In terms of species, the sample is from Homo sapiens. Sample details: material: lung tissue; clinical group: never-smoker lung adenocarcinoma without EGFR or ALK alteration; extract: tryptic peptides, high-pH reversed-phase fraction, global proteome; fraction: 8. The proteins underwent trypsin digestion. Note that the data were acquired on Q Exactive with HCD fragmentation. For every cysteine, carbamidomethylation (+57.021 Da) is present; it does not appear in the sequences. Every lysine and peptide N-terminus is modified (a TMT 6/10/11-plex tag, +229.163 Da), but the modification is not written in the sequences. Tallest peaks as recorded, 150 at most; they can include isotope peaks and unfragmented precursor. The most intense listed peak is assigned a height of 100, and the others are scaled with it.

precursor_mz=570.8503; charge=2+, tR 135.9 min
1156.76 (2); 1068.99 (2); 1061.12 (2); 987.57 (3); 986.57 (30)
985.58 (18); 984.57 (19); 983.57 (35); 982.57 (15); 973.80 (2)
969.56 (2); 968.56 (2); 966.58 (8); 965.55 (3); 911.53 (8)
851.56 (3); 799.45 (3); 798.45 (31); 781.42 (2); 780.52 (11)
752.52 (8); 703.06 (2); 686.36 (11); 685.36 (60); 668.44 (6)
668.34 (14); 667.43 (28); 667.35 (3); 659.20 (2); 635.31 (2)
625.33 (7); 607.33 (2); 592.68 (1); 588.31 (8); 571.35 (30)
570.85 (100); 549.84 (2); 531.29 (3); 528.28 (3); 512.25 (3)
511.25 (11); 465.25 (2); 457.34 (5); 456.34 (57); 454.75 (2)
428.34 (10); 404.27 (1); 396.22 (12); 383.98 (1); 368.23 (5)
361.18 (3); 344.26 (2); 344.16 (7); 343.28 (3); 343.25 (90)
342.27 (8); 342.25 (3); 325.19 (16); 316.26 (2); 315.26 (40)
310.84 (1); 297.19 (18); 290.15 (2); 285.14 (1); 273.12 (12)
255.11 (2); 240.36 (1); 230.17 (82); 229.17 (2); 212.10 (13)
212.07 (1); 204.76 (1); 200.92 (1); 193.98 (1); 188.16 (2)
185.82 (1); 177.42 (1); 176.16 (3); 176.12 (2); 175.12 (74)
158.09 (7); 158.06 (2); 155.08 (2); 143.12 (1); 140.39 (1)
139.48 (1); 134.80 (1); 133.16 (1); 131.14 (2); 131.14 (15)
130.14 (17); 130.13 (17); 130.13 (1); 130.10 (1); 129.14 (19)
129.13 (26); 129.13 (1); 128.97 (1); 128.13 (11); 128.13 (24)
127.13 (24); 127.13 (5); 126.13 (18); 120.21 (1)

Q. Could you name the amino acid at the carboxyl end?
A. That is arginine (R).

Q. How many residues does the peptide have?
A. A total of 9 residues.

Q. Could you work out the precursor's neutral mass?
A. 1139.686 Da, the result of (m/z minus 1.00728) times 2.

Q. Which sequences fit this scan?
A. IIPGGIADR
P(correct): 99%

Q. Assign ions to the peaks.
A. y1 (175.12) | y2 (290.15) | y3 (361.18) | y5 (531.29) | y6 (588.31) | y7 (685.36) | y8 (798.45) | b1 (343.25) | b2 (456.34) | b5 (667.43) | b6 (780.52) | b7 (851.56) | b8 (966.58) | y1-NH3 (158.09) | y2-NH3 (273.12) | y3-NH3 (344.16) | y7-H2O (667.35) | y7-NH3 (668.34) | y8-NH3 (781.42) | a1 (315.26) | a2 (428.34) | a6 (752.52) | prec 2+ (570.85) | PG internal (155.08) | PGG internal (212.10) | IPGG internal (325.19) | PGGIA internal (396.22) | PGGIAD internal (511.25) | whole tag (230.17) | reporter (126.13) | reporter (127.13) | reporter (127.13) | reporter (128.13) | reporter (128.13) | reporter (129.13) | reporter (129.13) | reporter (129.14) | reporter (130.13) | reporter (130.13) | reporter (130.14) | reporter (131.14) | reporter (131.14) | y1 13C (176.12) | a1 13C (316.26) | b1 13C (344.26) | b2 13C (457.34) | PGGIAD internal 13C (512.25) | prec 2+ 13C (571.35) | b5 13C (668.44) | y7 13C (686.36) | y8 13C (799.45)

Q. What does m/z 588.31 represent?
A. m/z 588.31 corresponds to y6, i.e. the last 6 residues (GGIADR), charge 1+.

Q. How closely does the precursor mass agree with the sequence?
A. Compared with the calculated m/z (570.8506), the error amounts to -0.4 ppm.

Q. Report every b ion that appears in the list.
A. b1, b2, b5, b6, b7 and b8.

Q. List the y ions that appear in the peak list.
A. y1, y2, y3, y5, y6, y7 and y8.